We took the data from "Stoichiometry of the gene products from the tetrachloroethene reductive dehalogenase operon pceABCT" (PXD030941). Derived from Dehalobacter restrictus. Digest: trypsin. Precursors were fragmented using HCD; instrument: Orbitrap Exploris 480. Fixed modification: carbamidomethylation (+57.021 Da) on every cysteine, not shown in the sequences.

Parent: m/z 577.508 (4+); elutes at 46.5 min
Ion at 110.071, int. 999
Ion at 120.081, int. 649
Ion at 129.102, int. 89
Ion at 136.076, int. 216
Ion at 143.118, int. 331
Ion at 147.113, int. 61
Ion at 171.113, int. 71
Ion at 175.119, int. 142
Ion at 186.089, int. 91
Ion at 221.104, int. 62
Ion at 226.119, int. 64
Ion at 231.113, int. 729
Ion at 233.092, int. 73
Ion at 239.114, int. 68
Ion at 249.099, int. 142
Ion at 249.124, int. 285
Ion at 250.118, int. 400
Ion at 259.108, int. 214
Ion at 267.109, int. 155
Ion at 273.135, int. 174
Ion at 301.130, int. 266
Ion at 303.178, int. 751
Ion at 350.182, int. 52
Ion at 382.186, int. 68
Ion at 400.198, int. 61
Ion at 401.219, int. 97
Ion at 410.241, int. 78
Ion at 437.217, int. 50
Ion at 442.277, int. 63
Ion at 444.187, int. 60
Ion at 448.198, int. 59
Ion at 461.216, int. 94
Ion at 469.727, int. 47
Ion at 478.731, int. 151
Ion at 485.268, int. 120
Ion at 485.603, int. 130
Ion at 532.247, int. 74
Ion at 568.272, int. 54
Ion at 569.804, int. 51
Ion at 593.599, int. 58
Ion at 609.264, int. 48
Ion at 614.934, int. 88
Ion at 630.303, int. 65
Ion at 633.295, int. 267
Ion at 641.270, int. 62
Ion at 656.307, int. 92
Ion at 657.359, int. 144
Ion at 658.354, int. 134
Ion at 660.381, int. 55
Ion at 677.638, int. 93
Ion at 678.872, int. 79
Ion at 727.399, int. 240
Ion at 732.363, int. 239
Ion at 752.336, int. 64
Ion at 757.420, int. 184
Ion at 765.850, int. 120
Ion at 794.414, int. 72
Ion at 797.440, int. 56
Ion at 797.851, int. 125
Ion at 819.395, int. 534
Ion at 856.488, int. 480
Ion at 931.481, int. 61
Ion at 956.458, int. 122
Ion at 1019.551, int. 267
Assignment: EFGIEHGMM(ox)TTTHSVTNDQR (moderate, 65%); alternatively EFGIEHGM(ox)MTTTHSVTNDQR (very low, 35%)
The doubt is over which residue is modified.
Annotated peaks under the best match: [(175.119, "y1"), (303.178, "y2"), (532.247, "y4"), (633.295, "y5"), (732.363, "y6"), (819.395, "y7"), (956.458, "y8"), (478.731, "y8 2+"), (630.303, "y11 2+"), (797.851, "y14 2+"), (677.638, "y18 3+"), (400.198, "y3-H2O"), (469.727, "y8-H2O 2+"), (765.850, "y14-CH4SO 2+"), (259.108, "b2-H2O"), (752.336, "b7-H2O"), (249.124, "a2"), (143.118, "GI-CO internal"), (171.113, "GI internal"), (221.104, "TH-H2O internal"), (239.114, "TH internal"), (249.099, "EH-H2O internal"), (267.109, "EH internal"), (437.217, "GIEH internal"), (110.071, "immonium H"), (120.081, "immonium F")]